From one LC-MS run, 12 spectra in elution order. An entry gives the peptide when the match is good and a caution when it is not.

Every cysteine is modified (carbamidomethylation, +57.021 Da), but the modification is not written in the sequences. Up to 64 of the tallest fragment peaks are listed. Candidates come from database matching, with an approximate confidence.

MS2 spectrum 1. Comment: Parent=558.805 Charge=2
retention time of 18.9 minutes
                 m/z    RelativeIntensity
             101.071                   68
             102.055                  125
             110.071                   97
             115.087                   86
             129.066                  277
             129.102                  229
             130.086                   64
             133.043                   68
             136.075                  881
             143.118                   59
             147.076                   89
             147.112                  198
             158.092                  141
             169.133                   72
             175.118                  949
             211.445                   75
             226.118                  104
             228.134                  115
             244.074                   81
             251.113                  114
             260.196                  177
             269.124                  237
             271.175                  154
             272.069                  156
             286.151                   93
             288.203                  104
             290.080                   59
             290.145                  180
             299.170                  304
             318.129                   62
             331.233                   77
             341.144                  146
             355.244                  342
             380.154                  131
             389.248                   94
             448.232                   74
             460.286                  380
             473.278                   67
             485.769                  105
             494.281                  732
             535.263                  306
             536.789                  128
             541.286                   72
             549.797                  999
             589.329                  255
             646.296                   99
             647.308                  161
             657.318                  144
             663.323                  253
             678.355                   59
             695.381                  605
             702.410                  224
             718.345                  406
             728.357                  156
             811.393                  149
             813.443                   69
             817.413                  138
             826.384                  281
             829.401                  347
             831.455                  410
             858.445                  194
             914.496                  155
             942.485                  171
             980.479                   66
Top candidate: ERELEATIR
Reliability: 99%
Close rivals: -
Modified residues: none
Monoisotopic mass: 1115.5935 Da
Order not fixed by the main ion series: none
Fragment matches:
102.055 a1
158.092 y1-NH3
175.118 y1
269.124 b2-NH3
271.175 y2-NH3
286.151 b2
288.203 y2
389.248 y3
460.286 y4
485.769 y8-NH3++
494.281 y8++
549.797 parent-H2O++
589.329 y5
657.318 b5
702.410 y6
728.357 b6
811.393 b7-H2O
813.443 y7-H2O
829.401 b7
831.455 y7
914.496 a8
942.485 b8

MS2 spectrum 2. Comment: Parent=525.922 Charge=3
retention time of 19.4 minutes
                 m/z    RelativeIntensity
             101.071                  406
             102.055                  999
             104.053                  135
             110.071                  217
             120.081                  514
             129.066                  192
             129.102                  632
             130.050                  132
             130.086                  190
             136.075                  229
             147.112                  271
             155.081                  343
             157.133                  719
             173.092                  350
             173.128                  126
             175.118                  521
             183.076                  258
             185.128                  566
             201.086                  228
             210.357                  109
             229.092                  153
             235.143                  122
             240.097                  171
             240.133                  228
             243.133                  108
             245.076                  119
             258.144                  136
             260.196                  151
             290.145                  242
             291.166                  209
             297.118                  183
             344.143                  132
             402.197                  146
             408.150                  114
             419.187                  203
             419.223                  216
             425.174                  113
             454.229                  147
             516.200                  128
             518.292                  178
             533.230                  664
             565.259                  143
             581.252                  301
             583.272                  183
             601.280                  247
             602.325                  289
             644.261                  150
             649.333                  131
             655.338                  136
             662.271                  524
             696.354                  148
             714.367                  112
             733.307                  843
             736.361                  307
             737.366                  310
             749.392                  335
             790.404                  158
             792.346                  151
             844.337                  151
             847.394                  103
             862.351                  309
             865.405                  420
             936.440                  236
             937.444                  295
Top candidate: EANQQQQFNNNIK
Reliability: 90%
Close rivals: -
Modified residues: none
Monoisotopic mass: 1574.7437 Da
Order not fixed by the main ion series: E1-A2, N3-Q7
Fragment matches:
101.071 immonium Q
102.055 a1
120.081 immonium F
129.102 y1-H2O
130.086 y1-NH3
147.112 y1
173.092 a2
183.076 b2-H2O
201.086 b2
260.196 y2
297.118 b3-H2O
425.174 b4-H2O
602.325 y5
749.392 y6
Likely interfering peptide: EKVDEIEAENEDR, 3+, precursor 525.91. Ions: y1 175.118, b2 258.144, y2 290.145, y3 419.187, y4 533.230, b5 601.280, y5 662.271, b6 714.367, y6 733.307, y7 862.351

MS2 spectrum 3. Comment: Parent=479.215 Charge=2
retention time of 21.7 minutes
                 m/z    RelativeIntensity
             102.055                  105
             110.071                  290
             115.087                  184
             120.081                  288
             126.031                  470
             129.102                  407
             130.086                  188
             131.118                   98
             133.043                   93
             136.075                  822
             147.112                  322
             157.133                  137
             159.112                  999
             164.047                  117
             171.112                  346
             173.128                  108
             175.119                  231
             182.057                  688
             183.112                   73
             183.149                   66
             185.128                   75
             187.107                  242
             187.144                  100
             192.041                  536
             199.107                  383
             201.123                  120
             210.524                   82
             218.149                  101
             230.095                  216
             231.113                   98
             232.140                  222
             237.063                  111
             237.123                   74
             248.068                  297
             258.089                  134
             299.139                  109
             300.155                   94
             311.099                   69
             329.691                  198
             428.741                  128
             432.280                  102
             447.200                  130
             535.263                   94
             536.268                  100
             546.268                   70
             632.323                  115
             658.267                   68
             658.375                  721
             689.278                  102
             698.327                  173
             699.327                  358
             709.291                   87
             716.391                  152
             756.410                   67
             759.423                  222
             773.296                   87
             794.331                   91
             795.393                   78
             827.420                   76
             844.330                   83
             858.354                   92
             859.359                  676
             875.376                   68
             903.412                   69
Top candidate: IADFGM(+15.99)CK
Reliability: 70%
Close rivals: LADFGM(+15.99)CK (prob. 15%)
Leucine and isoleucine cannot be told apart here.
Fragment matches for the leading candidate:
120.081 immonium F
129.102 y1-H2O
130.086 y1-NH3
133.043 immonium C(cam)
147.112 y1
157.133 a2
185.128 b2
300.155 b3
447.200 y4-CH4SO
658.267 y5
709.291 y6-CH4SO
773.296 y6
844.330 y7

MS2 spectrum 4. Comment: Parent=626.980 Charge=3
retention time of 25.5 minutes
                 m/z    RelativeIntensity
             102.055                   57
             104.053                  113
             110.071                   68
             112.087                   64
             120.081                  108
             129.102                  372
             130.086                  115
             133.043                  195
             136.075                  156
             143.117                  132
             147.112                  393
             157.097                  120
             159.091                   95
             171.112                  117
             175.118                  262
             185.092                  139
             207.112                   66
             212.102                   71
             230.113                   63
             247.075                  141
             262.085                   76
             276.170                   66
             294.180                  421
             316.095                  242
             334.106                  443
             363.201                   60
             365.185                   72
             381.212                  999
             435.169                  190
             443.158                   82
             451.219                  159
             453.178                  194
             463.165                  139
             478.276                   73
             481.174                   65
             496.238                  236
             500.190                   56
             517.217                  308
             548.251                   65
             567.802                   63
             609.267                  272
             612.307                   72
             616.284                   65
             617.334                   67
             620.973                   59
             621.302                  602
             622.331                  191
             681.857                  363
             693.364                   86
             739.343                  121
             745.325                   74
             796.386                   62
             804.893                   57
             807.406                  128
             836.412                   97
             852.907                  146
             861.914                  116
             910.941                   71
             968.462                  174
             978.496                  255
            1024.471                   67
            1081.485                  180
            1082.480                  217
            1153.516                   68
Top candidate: RNMDVERPTYTNLNR
Reliability: 99%
Close rivals: -
Modified residues: none
Monoisotopic mass: 1877.9166 Da
Order not fixed by the main ion series: M3-D4, P8-Y10, T11-N12, L13-N14
Fragment matches:
102.055 immonium E
104.053 immonium M
112.087 immonium R-NH3
136.075 immonium Y
175.118 y1
451.219 b7++
500.190 b4-NH3
517.217 b4
567.802 y9++
616.284 b5
617.334 y5
620.973 parent-H2O+++
621.302 parent-NH3+++
681.857 y11++
739.343 b12++
745.325 b6
804.893 y13++
852.907 b14++
861.914 y14++
978.496 y8

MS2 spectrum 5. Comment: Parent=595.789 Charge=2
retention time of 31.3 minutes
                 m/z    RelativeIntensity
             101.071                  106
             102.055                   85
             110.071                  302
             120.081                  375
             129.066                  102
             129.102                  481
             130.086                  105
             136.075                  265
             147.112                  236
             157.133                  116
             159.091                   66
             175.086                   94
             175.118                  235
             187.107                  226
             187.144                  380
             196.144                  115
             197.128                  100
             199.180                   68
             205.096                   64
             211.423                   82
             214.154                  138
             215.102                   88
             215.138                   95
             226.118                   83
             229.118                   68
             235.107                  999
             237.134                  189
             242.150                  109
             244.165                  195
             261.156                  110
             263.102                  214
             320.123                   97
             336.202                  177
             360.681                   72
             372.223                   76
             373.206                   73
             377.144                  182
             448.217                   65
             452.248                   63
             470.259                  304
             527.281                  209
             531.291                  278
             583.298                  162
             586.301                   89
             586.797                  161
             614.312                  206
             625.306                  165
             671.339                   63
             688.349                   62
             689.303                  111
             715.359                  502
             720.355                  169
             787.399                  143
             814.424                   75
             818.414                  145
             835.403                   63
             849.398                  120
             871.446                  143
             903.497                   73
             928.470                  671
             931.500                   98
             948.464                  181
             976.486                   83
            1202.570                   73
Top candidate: DFGGVTSGPPEK
Reliability: 99%
Close rivals: -
Modified residues: none
Monoisotopic mass: 1189.5615 Da
Order not fixed by the main ion series: D1-F2, P10-E11
Fragment matches:
102.055 immonium E
120.081 immonium F
129.102 y1-H2O
130.086 y1-NH3
147.112 y1
205.096 int. FG
235.107 a2
263.102 b2
320.123 b3
373.206 y3
377.144 b4
452.248 y4-H2O
470.259 y4
527.281 y5
614.312 y6
715.359 y7
814.424 y8
871.446 y9
928.470 y10

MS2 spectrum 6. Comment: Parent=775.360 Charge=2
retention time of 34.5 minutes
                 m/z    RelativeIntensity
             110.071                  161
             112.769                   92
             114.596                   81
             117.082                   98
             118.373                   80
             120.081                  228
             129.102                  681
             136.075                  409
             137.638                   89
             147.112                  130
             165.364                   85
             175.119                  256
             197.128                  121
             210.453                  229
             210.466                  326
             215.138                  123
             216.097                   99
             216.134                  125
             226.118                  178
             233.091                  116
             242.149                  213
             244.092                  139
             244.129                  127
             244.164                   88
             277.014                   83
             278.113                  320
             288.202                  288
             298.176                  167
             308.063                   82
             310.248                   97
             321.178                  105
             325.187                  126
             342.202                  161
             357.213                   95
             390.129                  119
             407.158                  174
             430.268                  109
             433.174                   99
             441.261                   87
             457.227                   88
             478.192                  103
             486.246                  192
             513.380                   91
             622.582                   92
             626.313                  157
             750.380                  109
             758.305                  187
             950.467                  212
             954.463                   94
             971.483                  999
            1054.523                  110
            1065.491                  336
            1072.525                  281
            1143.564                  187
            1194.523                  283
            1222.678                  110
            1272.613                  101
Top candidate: YNEATPTFHQWR
Reliability: 99%
Close rivals: -
Modified residues: none
Monoisotopic mass: 1548.7110 Da
Order not fixed by the main ion series: Y1-N2, P6-F8, H9-W11
Fragment matches:
110.071 immonium H
120.081 immonium F
136.075 immonium Y
175.119 y1
278.113 b2
390.129 b3-NH3
407.158 b3
478.192 b4
486.246 y7++
626.313 y4
954.463 y7-NH3
971.483 y7
1054.523 y8-H2O
1072.525 y8
1143.564 y9
1272.613 y10

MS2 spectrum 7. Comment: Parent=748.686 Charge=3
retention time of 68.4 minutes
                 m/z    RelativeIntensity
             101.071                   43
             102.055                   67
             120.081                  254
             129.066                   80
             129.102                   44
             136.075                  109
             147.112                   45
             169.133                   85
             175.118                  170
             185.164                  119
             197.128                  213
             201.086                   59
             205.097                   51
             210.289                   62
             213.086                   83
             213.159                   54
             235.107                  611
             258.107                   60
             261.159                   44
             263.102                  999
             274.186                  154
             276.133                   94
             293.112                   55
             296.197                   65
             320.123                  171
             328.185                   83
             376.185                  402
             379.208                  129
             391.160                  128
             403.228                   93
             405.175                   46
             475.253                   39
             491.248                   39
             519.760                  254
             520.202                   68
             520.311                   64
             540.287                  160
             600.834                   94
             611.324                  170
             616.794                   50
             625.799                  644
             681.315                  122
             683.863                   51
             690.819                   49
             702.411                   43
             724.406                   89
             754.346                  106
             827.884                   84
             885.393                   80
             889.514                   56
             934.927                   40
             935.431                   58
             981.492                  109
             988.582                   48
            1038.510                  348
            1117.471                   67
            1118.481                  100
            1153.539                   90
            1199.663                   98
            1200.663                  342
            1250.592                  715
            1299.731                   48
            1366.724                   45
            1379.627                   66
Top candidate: DFLVDFGAEPDGPCLAHEVR
Reliability: 99%
Close rivals: -
Modified residues: only the fixed ones
Monoisotopic mass: 2243.0317 Da
Order not fixed by the main ion series: D1-F2, G7-A8, P13-C14
Fragment matches:
101.071 int. GA-CO
102.055 immonium E
120.081 immonium F
129.066 int. GA
175.118 y1
185.164 int. LV-CO
201.086 int. AE
205.097 int. FG
213.086 int. PD
213.159 int. LV
235.107 a2
258.107 int. GAE
261.159 int. FL
263.102 b2
274.186 y2
276.133 int. FGA
320.123 int. DFG
328.185 int. LVD
376.185 b3
391.160 int. DFGA
403.228 y3
405.175 int. FGAE
475.253 b4
491.248 y8++
519.760 y9++
540.287 y4
611.324 y5
616.794 y11-H2O++
625.799 y11++
681.315 y12-H2O++
724.406 y6
754.346 y14++
827.884 y15++
885.393 y16++
934.927 y17++
935.431 y17++ iso1
981.492 y8
1038.510 y9
1153.539 y10
1250.592 y11
1379.627 y12

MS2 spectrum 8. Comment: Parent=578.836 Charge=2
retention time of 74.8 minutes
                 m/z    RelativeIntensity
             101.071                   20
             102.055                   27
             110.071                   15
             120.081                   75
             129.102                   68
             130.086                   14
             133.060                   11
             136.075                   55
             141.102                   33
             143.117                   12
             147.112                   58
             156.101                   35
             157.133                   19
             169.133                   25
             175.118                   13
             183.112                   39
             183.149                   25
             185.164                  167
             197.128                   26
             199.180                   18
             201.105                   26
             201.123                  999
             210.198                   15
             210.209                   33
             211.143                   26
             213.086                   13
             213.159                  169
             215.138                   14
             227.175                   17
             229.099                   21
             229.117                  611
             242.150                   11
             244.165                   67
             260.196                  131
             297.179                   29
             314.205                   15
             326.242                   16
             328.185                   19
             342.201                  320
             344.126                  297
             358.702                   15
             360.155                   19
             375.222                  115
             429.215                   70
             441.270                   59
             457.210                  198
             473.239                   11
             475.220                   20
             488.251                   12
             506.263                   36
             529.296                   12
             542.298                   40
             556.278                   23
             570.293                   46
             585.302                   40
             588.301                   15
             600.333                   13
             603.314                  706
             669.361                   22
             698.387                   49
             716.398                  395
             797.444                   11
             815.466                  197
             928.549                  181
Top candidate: DILVLPMDLK
Reliability: 99%
Close rivals: -
Modified residues: none
Monoisotopic mass: 1155.6573 Da
Order not fixed by the main ion series: D1-I2
Fragment matches:
129.102 y1-H2O
130.086 y1-NH3
147.112 y1
183.149 int. LP-CO
185.164 int. LV-CO
199.180 int. IL-CO
201.105 int. PM-CO
201.123 a2
211.143 int. LP
213.159 int. LV
227.175 int. IL
229.099 int. PM
229.117 b2
260.196 y2
314.205 a3
326.242 int. ILV
342.201 b3
344.126 int. PMD
358.702 y6++
360.155 int. MDL
375.222 y3
441.270 b4
457.210 int. LPMD
488.251 y4-H2O
506.263 y4
585.302 y5-H2O
603.314 y5
698.387 y6-H2O
716.398 y6
815.466 y7
928.549 y8

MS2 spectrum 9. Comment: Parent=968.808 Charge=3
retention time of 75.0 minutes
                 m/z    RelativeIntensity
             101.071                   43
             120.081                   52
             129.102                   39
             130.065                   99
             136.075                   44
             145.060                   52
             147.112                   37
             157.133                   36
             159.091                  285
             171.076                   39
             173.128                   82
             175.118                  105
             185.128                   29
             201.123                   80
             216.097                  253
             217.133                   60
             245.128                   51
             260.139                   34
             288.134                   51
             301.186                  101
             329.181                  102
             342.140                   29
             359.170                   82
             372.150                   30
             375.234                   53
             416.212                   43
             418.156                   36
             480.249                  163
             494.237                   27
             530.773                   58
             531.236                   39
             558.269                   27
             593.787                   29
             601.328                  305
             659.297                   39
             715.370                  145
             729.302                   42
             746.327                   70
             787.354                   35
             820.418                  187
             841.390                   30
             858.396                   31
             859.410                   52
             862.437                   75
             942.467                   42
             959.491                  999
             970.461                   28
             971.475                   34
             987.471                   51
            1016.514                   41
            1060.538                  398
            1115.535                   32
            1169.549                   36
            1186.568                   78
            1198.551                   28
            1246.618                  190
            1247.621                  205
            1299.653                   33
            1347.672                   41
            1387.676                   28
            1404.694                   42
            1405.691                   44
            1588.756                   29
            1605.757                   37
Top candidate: SGAISSNELQQALSNGTWTPFNPETVR
Reliability: 99%
Close rivals: -
Modified residues: none
Monoisotopic mass: 2903.4050 Da
Order not fixed by the main ion series: S1-G2, S6-E8, S14-N15, P23-E24, T25-V26
Fragment matches:
101.071 immonium Q
120.081 immonium F
145.060 b2
157.133 int. AI-CO
159.091 immonium W
173.128 int. IS-CO
175.118 y1
185.128 int. AI
201.123 int. IS
216.097 b3
217.133 int. PF-CO
245.128 int. PF
260.139 int. TW-CO
288.134 int. TW
301.186 a4
329.181 b4
359.170 int. PFN
375.234 y3
416.212 b5
418.156 int. SSNE
480.249 y8++
530.773 y9++
601.328 y5
715.370 y6
729.302 b8-NH3
746.327 b8
859.410 b9
862.437 y7
942.467 y8-NH3
959.491 y8
987.471 b10
1060.538 y9
1115.535 b11
1169.549 b12-NH3
1186.568 b12
1246.618 y10
1247.621 y10 iso1
1299.653 b13
1347.672 y11
1404.694 y12
1405.691 y12 iso1
1605.757 y14

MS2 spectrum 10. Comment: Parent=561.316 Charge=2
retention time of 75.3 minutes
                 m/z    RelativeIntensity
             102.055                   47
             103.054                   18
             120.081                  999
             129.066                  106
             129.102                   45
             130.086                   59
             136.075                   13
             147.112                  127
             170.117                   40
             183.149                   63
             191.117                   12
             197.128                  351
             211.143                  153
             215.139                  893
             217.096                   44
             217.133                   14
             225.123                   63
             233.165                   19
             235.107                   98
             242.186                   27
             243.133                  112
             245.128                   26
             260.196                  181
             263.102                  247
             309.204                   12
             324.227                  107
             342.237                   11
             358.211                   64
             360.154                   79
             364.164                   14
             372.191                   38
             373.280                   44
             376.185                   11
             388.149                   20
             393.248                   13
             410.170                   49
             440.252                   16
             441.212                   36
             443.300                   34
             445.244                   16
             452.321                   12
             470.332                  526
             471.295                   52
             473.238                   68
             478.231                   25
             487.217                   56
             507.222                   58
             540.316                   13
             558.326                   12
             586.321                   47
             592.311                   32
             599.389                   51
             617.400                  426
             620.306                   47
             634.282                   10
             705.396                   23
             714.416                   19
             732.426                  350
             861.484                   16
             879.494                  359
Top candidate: EIFDFPLLK
Reliability: 99%
Close rivals: -
Modified residues: none
Monoisotopic mass: 1120.6168 Da
Order not fixed by the main ion series: E1-I2
Fragment matches:
102.055 a1
120.081 immonium F
129.102 y1-H2O
130.086 y1-NH3
147.112 y1
183.149 int. PL-CO
211.143 int. PL
215.139 a2
217.133 int. FP-CO
225.123 b2-H2O
235.107 int. FD-CO
242.186 y2-H2O
243.133 b2
245.128 int. FP
260.196 y2
263.102 int. FD
309.204 y5++
324.227 int. PLL
358.211 int. FPL
360.154 int. DFP
372.191 b3-H2O
373.280 y3
376.185 int. IFD
410.170 int. FDF
440.252 y7++
452.321 y4-H2O
470.332 y4
471.295 int. FPLL
473.238 int. DFPL
487.217 b4-H2O
507.222 int. FDFP
617.400 y5
634.282 b5-H2O
714.416 y6-H2O
732.426 y6
861.484 y7-H2O
879.494 y7

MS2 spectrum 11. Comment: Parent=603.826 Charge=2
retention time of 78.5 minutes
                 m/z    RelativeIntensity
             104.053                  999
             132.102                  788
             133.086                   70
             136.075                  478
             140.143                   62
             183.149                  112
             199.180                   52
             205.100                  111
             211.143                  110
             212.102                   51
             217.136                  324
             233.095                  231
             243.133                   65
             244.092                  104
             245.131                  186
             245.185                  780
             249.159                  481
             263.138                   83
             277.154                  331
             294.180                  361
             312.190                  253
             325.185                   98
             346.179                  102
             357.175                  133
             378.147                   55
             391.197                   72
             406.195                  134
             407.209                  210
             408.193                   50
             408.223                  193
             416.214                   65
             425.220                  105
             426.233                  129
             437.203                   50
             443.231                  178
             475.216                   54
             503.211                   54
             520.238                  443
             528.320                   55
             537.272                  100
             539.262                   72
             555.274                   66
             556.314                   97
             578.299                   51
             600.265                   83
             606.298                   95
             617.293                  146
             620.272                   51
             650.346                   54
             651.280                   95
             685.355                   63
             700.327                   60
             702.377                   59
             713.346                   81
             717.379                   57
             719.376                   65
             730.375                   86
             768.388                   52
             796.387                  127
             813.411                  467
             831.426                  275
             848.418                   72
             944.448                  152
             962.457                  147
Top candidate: YLENPLTMLL
Reliability: 99%
Close rivals: -
Modified residues: none
Monoisotopic mass: 1205.6366 Da
Order not fixed by the main ion series: Y1-L2
Fragment matches:
104.053 immonium M
132.102 y1
136.075 immonium Y
183.149 int. PL-CO
205.100 int. TM-CO
211.143 int. PL
212.102 int. NP
217.136 int. ML-CO
233.095 int. TM
243.133 int. LE
244.092 int. EN
245.131 int. ML
245.185 y2
249.159 a2
277.154 b2
294.180 int. PLT-H2O
312.190 int. PLT
325.185 int. NPL
346.179 int. LTM
357.175 int. LEN
406.195 b3
426.233 int. NPLT
443.231 int. PLTM
503.211 b4-NH3
520.238 b4
556.314 int. PLTML
600.265 b5-NH3
617.293 b5
702.377 a6
713.346 b6-NH3
730.375 b6
813.411 b7-H2O
831.426 b7
944.448 b8-H2O
962.457 b8

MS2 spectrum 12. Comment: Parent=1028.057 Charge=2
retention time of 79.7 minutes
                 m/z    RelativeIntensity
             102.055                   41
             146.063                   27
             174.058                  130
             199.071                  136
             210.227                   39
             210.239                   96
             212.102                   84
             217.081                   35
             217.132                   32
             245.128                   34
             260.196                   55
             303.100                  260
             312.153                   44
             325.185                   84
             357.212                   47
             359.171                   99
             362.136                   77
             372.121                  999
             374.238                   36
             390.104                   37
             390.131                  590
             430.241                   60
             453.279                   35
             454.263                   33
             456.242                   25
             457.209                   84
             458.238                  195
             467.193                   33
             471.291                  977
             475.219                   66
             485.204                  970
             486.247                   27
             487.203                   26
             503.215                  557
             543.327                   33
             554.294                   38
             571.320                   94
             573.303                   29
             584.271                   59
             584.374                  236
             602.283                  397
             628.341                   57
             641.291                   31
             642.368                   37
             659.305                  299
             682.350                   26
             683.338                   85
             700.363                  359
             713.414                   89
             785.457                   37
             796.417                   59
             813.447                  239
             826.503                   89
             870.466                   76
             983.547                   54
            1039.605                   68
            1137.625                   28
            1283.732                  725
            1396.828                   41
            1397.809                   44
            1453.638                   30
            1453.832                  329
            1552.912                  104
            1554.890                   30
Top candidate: (+42.01)-MESLVGLPFNVLEIPNLK
Reliability: 90%
Close rivals: -
Modified residues: acetylation on the N-terminus
Monoisotopic mass: 2054.1122 Da
Order not fixed by the main ion series: P8-F9, N10-V11, L17-K18
Fragment matches:
102.055 immonium E
146.063 a1
174.058 b1
199.071 int. ES-H2O
212.102 int. PN
217.081 int. ES
217.132 int. PF-CO
245.128 int. PF
260.196 y2
303.100 b2
325.185 int. IPN
357.212 y3-NH3
359.171 int. PFN
362.136 a3
372.121 b3-H2O
374.238 y3
390.131 b3
453.279 y4-H2O
454.263 y4-NH3
456.242 int. NVLE
458.238 int. PFNV
471.291 y4
475.219 a4
485.204 b4-H2O
503.215 b4
571.320 int. PFNVL
584.271 b5-H2O
584.374 y5
602.283 b5
641.291 b6-H2O
642.368 y11++
659.305 b6
700.363 int. PFNVLE
713.414 y6
826.503 y7
1039.605 y9
1283.732 y11
1453.832 y13
1552.912 y14

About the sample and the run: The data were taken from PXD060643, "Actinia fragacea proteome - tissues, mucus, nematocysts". Organism: Actinia fragacea. The sample: material: nematocysts; extract: SDT buffer protein extract, trypsin digest. The proteins were cleaved with trypsin. Note that the instrument was Q Exactive HF.